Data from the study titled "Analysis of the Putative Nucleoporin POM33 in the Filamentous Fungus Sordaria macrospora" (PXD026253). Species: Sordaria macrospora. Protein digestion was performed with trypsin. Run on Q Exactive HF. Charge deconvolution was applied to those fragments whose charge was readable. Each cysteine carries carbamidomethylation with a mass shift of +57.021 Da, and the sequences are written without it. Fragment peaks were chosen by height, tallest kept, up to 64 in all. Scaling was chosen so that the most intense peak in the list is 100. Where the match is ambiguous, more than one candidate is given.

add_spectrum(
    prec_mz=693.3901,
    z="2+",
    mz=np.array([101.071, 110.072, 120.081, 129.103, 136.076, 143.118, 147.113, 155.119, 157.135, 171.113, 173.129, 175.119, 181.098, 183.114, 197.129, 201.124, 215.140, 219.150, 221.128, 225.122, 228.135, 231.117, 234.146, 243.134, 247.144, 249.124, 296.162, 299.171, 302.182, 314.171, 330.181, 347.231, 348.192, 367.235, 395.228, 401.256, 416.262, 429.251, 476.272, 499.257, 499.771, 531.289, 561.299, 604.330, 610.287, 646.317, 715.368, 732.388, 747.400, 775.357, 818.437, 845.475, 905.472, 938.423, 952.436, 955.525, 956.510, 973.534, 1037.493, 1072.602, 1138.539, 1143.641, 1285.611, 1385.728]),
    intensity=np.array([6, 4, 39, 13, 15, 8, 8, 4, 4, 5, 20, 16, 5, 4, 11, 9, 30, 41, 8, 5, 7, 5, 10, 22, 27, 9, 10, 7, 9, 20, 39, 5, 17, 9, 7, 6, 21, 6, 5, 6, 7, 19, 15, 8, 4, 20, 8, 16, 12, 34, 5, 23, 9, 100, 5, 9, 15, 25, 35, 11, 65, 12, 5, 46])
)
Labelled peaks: y(1) +K (147.113), y(2) +S (234.146), y(3) +I (347.231), y(4) +E (476.272), y(5) +Q (604.330), y(6) +Q (732.388), y(7) +I (845.475), y(8) +Q (973.534), y(9) +V (1072.602), y(10) +A (1143.641), b(2) +EL (243.134), b(3) +A (314.171), y(1)-H2O (129.103), y(6)-NH3 (715.368), y(8)-H2O (955.525), y(8)-NH3 (956.510), b(2)-H2O (225.122), b(3)-H2O (296.162), b(4)-H2O (395.228), a(2) (215.140), int. AVQ (299.171), Q immonium (101.071)
Top hit: ELAVQIQQEISK
Est. probability: 90%
Modified residues: none; Chemical formula: C60H104N16O21; Share of listed intensity explained: 27%; Cleavages seen: 10 of 11; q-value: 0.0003; Taxon: Sordaria macrospora; Observed mass: 1384.766 Da